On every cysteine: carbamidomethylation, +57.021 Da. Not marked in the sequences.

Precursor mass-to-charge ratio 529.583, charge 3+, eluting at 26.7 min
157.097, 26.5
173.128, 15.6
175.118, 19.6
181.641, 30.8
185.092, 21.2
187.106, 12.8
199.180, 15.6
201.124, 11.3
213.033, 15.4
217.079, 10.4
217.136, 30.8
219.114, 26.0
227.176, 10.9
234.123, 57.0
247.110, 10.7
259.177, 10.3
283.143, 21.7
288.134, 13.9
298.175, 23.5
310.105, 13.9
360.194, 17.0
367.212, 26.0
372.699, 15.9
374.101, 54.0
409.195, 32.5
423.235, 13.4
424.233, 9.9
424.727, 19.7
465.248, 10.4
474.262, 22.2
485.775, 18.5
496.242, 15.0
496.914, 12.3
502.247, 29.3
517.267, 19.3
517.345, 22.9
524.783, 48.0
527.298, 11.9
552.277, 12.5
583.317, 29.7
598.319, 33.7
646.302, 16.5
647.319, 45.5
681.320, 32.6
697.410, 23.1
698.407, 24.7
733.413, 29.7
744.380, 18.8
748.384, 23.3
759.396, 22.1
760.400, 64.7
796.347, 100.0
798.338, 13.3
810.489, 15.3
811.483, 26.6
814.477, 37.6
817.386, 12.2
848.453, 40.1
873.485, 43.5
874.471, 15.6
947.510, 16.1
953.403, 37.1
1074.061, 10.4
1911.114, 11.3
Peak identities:
517.345  y4
259.177  y4++
733.413  y6
367.212  y6++
848.453  y7
424.727  y7++
947.510  y8
474.262  y8++
524.783  y9++
598.319  y10++
465.248  y8-H2O++
374.101  b3-H2O
217.079  a2
Best match: EDM(ox)FTVDSETLRK
Reliability: 99%
Mods: oxidation on M3 | Matched intensity: 22% | Bond coverage: 6 of 12 | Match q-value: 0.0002 | Protein match: Hexokinase-1 (HXK1, P04806) | Location: 31-43 | Taxon: Saccharomyces cerevisiae | Observed mass: 1585.727 Da | Specificity: one end was not made by the enzyme | Residues the ladder does not order: E1-M3, S8-E9, T10-K13

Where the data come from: Origin (species): Saccharomyces cerevisiae. Vacuole isolation from stationary-phase cells; digestion with the Preomics iST kit; label-free DDA on an Orbitrap Eclipse with FAIMS (-45/-65 V); Proteome Discoverer search against UniProt yeast, 1% FDR. Sample details: strain: BY4741; material: isolated vacuoles; genotype: wild type; time: stationary phase. The proteins had been digested by trypsin. Fragment spectra were generated by HCD and measured on Orbitrap Eclipse.